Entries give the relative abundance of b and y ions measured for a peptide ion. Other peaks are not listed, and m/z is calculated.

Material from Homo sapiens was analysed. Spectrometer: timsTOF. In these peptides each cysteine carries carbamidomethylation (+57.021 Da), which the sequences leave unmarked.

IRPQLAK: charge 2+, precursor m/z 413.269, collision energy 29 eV
331.234 73 y3
495.304 78 b4
556.345 100 y5
608.388 55 b5
679.425 52 b6

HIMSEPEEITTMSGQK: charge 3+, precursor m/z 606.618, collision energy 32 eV
251.150 53 b2
275.171 28 y2
332.193 61 y3
382.191 50 b3
412.684 41 b7^2
419.225 41 y4
469.223 15 b4
477.205 59 b8^2
550.265 70 y5
584.271 61 b10^2
598.265 100 b5
651.313 72 y6
752.361 55 y7
824.361 65 b7
865.445 35 y8
953.403 50 b8
994.487 72 y9
1066.487 28 b9

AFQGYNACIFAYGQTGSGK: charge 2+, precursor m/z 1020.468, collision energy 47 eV
348.188 100 y4
634.315 62 y7
681.299 42 b6
868.416 83 y9
1015.484 75 y10
1693.764 46 y16

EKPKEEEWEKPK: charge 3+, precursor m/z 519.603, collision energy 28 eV
244.166 32 y2
372.261 19 y3
408.716 49 y6^2
483.293 18 b4
501.303 18 y4
601.806 35 y9^2
650.333 100 y10^2
687.382 26 y5
705.849 17 b11^2
714.380 28 y11^2
816.425 13 y6
945.468 18 y7
1056.500 32 b8
1074.510 20 y8

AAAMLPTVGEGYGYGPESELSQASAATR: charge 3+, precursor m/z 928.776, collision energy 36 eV
345.159 52 b4
347.204 60 y3
418.241 48 y4
458.243 59 b5
505.273 59 y5
576.310 56 y6
673.831 42 y13^2
702.342 100 y14^2
704.369 42 y7
755.412 55 b8
783.873 39 y15^2
791.401 78 y8
812.384 45 y16^2
904.485 51 y9
986.948 72 y19^2
1015.458 58 y20^2
1064.993 26 y21^2
1161.561 10 b12
1164.043 7 y23^2
1438.667 88 b15

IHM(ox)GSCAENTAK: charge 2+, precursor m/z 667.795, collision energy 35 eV
251.150 66 b2
319.198 85 y3
398.186 100 b3
633.320 71 y6
773.307 90 b7
793.351 29 y7
880.383 51 y8
902.349 100 b8
937.404 100 y9
1084.440 13 y10

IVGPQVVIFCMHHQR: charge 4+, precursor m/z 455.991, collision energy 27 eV
508.221 100 y7^2
564.763 61 y8^2
577.295 58 y4
708.336 46 y5
727.861 70 y11^2
868.367 30 y6
1015.435 73 y7
1128.519 76 y8
1227.587 19 y9

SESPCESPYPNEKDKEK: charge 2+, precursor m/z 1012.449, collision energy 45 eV
519.277 100 y4
647.372 87 y5
874.325 26 b8
1037.388 33 b9
1247.627 69 y10

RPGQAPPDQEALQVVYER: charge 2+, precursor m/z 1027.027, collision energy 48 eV
254.161 8 b2
510.278 82 b5
566.293 62 y4
819.411 64 b8
1234.643 18 y10
1388.692 100 b13